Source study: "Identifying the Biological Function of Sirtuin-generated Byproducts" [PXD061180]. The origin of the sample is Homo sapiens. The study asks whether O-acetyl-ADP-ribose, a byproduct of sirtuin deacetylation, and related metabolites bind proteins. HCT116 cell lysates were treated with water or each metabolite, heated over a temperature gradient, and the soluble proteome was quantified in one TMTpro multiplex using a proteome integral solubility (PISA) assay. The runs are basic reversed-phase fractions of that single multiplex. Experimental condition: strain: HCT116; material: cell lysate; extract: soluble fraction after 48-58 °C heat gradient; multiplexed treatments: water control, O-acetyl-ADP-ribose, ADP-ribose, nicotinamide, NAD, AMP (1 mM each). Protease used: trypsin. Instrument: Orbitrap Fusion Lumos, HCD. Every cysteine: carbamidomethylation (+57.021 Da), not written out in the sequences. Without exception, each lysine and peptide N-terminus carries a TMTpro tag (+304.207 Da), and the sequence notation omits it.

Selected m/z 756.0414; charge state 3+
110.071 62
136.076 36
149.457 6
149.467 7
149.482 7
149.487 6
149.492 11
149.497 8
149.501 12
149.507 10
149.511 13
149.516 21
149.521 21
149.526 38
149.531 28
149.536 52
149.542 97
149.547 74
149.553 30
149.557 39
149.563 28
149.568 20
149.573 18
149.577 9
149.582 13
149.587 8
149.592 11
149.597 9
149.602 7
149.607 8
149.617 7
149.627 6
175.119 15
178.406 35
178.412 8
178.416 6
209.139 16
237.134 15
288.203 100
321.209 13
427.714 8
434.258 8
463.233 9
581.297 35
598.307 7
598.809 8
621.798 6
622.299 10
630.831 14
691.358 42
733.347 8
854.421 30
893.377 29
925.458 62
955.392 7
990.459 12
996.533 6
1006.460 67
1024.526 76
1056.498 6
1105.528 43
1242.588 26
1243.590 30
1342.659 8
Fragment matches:
110.07 → imm. H
136.08 → imm. Y
175.12 → y1
209.14 → internal VH-CO
237.13 → internal VH
288.20 → y2
434.26 → b1
581.30 → b8^2
621.80 → y10^2
630.83 → b9^2
691.36 → b4
733.35 → y6
854.42 → b5
893.38 → y7
925.46 → b6
996.53 → a7
1006.46 → y8
1024.53 → b7
1105.53 → y9
1242.59 → y10
1243.59 → y10 M+1
Peptide: EAGEYAVHVLCNSEDIR
Probability correct: 99%
Competing matches: none in contention
Mods: only the fixed ones | Molecular formula: C90[13C]7H153N25[15N]2O33S | Calculated mass: 2265.1020 Da | Precursor mass error: +0.1 ppm | Matched intensity: 49% | From protein: Filamin-A (FLNA, P21333) | Location: 639-655 | Protein's organism: Homo sapiens | Termini: one end was not made by the enzyme